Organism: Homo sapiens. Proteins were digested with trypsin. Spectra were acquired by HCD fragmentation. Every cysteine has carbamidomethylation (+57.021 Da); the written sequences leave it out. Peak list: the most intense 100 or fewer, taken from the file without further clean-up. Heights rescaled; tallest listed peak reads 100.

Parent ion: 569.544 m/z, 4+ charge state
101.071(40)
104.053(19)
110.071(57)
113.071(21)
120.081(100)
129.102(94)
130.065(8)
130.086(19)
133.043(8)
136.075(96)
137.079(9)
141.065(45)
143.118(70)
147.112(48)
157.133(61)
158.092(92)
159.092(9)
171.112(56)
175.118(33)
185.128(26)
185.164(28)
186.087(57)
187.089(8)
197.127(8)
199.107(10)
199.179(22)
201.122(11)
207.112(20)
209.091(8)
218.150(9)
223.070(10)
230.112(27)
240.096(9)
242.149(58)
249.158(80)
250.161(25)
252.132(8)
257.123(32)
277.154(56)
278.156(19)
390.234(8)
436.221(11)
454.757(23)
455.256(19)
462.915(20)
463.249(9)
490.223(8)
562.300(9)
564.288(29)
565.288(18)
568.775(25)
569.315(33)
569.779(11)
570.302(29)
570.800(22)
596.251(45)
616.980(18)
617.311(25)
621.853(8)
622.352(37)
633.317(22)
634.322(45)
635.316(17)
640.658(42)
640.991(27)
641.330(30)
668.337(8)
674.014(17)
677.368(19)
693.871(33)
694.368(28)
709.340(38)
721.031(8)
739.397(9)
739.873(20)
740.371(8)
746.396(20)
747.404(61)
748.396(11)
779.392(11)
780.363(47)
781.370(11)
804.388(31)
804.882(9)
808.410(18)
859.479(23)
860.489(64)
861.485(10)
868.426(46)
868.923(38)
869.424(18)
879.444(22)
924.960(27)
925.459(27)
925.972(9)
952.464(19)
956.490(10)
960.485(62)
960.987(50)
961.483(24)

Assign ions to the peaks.
147.112 → y1
218.150 → y2
436.221 → y4
596.251 → y5
709.340 → y6
780.363 → y7
879.444 → y8
739.873 → y13(2+)
804.388 → y14(2+)
868.426 → y15(2+)
924.960 → y16(2+)
616.980 → y16(3+)
960.485 → y17(2+)
640.658 → y17(3+)
721.031 → y20(3+)
186.087 → b2
257.123 → b3
748.396 → b14(2+)
129.102 → y1-H2O
130.086 → y1-NH3
201.122 → y2-NH3
240.096 → b3-NH3
779.392 → b8-H2O
739.397 → b14-H2O(2+)
158.092 → a2
242.149 → internal AAV
101.071 → imm. Q
104.053 → imm. M
133.043 → imm. C(cam)
187.089 → b2 iso1
617.311 → y16(3+) iso1
640.991 → y17(3+) iso1
641.330 → y17(3+) iso2
740.371 → y13(2+) iso1
781.370 → y7 iso1
804.882 → y14(2+) iso1
868.923 → y15(2+) iso1
869.424 → y15(2+) iso2
925.459 → y16(2+) iso1
960.987 → y17(2+) iso1
961.483 → y17(2+) iso2

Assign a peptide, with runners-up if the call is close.
1) NAAVALQEERKDAVALCSMAK [almost certain]

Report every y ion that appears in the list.
y1, y2, y4, y5, y6, y7, y8, y13, y14, y15, y16, y17 and y20.

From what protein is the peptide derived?
Isobutyryl-CoA dehydrogenase, mitochondrial (ACAD8, Q9UKU7), residues 335 to 355.

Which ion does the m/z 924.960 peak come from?
It is y16(2+) at m/z 924.960: the last 16 residues (LQEERKDAVALCSMAK), charge 2+.